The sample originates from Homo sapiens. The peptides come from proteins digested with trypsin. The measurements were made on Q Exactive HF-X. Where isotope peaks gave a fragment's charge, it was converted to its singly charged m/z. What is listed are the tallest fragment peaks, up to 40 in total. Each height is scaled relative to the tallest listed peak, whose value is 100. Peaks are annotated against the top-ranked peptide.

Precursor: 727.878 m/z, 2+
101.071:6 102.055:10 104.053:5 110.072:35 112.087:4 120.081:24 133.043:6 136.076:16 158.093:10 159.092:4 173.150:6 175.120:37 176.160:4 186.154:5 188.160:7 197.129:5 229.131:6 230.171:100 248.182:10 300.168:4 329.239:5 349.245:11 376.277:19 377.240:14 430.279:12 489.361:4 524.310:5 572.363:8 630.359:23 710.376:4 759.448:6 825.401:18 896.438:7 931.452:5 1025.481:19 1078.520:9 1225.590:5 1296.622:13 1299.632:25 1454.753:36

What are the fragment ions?
230.171 cleaved tag
175.120 y1
1454.753 precursor
120.081 imm. F
630.359 y6
1025.481 b7
825.401 b5
377.240 b1
430.279 y4
349.245 a1
158.093 y1-NH3
102.055 imm. E
1078.520 y10
896.438 b6
229.131 y2-NH3
931.452 y9
524.310 b2
112.087 imm. R-NH3
300.168 y3-NH3
710.376 b4

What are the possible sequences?
[+229.1629]-FFGEDAEIAAR (confidence 99%)

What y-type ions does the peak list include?
y1, y4, y6, y9 and y10.

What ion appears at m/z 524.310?
Identity of m/z 524.310: b2 - the first 2 residues (FF), charge 1+.

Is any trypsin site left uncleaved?
No missed cleavages.

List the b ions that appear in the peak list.
b1, b2, b4, b5, b6 and b7.